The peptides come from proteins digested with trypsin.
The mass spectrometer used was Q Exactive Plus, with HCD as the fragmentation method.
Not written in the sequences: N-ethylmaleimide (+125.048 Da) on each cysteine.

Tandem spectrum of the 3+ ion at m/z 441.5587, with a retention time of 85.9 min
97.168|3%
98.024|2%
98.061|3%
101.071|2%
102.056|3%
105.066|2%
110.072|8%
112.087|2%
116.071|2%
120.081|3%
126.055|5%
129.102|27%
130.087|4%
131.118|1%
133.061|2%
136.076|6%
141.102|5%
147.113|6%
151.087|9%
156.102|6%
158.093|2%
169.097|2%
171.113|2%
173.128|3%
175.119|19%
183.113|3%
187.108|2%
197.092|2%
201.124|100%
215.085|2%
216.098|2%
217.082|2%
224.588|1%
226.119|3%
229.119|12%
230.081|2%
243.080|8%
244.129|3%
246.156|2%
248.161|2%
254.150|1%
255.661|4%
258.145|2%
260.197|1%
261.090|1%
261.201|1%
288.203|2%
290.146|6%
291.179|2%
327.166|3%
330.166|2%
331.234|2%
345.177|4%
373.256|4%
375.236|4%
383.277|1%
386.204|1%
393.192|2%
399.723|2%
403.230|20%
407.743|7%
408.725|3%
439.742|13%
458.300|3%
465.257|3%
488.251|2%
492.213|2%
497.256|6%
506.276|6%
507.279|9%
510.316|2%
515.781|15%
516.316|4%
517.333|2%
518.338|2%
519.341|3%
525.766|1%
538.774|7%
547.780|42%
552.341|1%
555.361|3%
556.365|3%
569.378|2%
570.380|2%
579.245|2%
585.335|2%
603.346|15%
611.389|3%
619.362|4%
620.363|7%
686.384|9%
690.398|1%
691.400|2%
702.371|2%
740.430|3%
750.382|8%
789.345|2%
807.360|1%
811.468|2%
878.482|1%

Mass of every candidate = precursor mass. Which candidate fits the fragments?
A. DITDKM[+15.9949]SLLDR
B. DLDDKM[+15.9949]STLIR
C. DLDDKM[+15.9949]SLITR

A, which is DITDKM[+15.9949]SLLDR.

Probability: 99%
Peak assignments: 112.087 immonium R-NH3 | 158.093 y_1-NH3 | 175.119 y_1 | 201.124 a_2 | 217.082 int(TD) | 229.119 b_2 | 244.129 int(DK) | 290.146 y_2 | 327.166 int(TDK-H2O) | 330.166 b_3 | 345.177 int(TDK) | 386.204 y_3-NH3 | 403.230 y_3 | 407.743 y_7-CH4SO++ | 439.742 y_7++ | 465.257 y_8-CH4SO++ | 488.251 y_8-H2O++ | 492.213 int(TDKM[+15.9949]) | 497.256 y_8++ | 515.781 y_9-CH4SO++ | 516.316 y_4 | 538.774 y_9-H2O++ | 547.780 y_9++ | 585.335 y_5-H2O | 603.346 y_5 | 686.384 y_6-CH4SO | 750.382 y_6 | 789.345 b_7-H2O | 807.360 b_7 | 878.482 y_7